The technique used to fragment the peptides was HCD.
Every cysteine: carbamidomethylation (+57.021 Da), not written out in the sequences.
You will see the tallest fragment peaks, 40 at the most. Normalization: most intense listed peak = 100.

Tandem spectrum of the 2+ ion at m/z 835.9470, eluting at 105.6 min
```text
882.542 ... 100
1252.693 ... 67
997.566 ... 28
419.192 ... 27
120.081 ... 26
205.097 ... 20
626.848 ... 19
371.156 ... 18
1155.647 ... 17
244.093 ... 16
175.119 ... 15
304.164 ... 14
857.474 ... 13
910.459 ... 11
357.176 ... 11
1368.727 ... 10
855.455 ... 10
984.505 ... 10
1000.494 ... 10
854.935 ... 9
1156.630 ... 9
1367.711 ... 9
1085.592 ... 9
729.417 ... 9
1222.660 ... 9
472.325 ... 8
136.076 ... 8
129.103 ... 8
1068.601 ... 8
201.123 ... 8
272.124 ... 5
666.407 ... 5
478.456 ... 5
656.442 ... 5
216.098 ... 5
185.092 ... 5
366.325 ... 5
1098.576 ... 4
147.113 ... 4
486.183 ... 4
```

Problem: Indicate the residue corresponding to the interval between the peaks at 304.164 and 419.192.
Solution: That is a gap of 115.028, so it matches aspartate (D) (residue mass 115.027).

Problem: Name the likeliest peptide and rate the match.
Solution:
#1 FGVDPSADPELALALR [99%]

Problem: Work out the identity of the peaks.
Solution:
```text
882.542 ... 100 y8
1252.693 ... 67 y12
997.566 ... 28 y9
419.192 ... 27 b4
120.081 ... 26 immonium F
205.097 ... 20 b2
626.848 ... 19 y12 2+
371.156 ... 18 internal DPSA
1155.647 ... 17 y11
244.093 ... 16 ?
175.119 ... 15 y1
304.164 ... 14 b3
857.474 ... 13 ?
910.459 ... 11 ?
357.176 ... 11 ?
1368.727 ... 10 ?
855.455 ... 10 ?
984.505 ... 10 ?
1000.494 ... 10 ?
854.935 ... 9 ?
1156.630 ... 9 ?
1367.711 ... 9 y13
1085.592 ... 9 ?
729.417 ... 9 ?
1222.660 ... 9 ?
472.325 ... 8 y4
136.076 ... 8 ?
129.103 ... 8 ?
1068.601 ... 8 y10
201.123 ... 8 ?
272.124 ... 5 internal GVD
666.407 ... 5 ?
478.456 ... 5 ?
656.442 ... 5 y6
216.098 ... 5 ?
185.092 ... 5 internal PS
366.325 ... 5 ?
1098.576 ... 4 ?
147.113 ... 4 ?
486.183 ... 4 ?
```

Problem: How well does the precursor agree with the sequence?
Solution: The calculated m/z is 835.9410, so the error is +7.1 ppm.

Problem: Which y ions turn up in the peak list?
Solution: y1, y4, y6, y8, y9, y10, y11, y12 and y13.